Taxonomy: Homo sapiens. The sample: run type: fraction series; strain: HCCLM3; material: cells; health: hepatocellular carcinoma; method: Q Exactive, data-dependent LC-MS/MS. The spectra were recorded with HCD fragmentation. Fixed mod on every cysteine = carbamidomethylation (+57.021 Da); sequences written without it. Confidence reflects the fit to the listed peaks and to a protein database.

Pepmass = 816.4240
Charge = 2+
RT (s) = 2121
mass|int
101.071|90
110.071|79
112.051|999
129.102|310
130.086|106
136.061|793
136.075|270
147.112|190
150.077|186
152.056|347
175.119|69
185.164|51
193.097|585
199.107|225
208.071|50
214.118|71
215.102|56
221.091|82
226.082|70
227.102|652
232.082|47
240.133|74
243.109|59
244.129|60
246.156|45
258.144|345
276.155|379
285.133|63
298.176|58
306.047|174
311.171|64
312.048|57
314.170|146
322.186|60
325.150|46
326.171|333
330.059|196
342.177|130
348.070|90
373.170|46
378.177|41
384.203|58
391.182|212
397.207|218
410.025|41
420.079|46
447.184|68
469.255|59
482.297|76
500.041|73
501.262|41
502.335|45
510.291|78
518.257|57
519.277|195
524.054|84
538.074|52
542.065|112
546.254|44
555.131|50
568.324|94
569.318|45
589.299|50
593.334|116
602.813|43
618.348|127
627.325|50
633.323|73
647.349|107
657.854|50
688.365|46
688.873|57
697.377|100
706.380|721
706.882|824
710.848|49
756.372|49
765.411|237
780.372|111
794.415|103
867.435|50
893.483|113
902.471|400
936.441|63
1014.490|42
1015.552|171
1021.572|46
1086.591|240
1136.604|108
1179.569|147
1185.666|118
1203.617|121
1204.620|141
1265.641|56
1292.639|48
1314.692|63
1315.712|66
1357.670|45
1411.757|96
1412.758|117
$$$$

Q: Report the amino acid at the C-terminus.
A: Residue: lysine (K).

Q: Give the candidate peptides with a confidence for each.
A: GYPEVALHFVKDEK
Certainty: 99%

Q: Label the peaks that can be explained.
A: 110.07 imm(H), 129.10 y1-H2O, 130.09 y1-NH3, 136.08 imm(Y), 147.11 y1, 193.10 a2, 221.09 b2, 258.14 y2-H2O, 276.16 y2, 322.19 internal-ALH, 326.17 internal-PEV, 373.17 y3-H2O, 384.20 internal-HFV, 391.18 y3, 397.21 internal-PEVA, 447.18 b4, 469.26 internal-ALHF, 501.26 y4-H2O, 510.29 internal-PEVAL, 518.26 a5, 519.28 y4, 546.25 b5, 593.33 y10(2+), 618.35 y5, 647.35 internal-PEVALH, 657.85 y11(2+), 697.38 y12-H2O(2+), 706.38 y12(2+), 706.88 y12(2+) 13C, 765.41 y6, 867.44 b8, 902.47 y7, 1015.55 y8, 1086.59 y9, 1185.67 y10, 1314.69 y11, 1411.76 y12, 1412.76 y12 13C

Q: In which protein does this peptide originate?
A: Coatomer subunit alpha (COPA, P53621), residues 633 to 646.

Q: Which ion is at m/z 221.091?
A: The peak at m/z 221.091 is b2: the first 2 residues (GY), charge 1+.

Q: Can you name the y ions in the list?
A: y1, y2, y3, y4, y5, y6, y7, y8, y9, y10, y11 and y12.

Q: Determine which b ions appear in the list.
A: b2, b4, b5 and b8.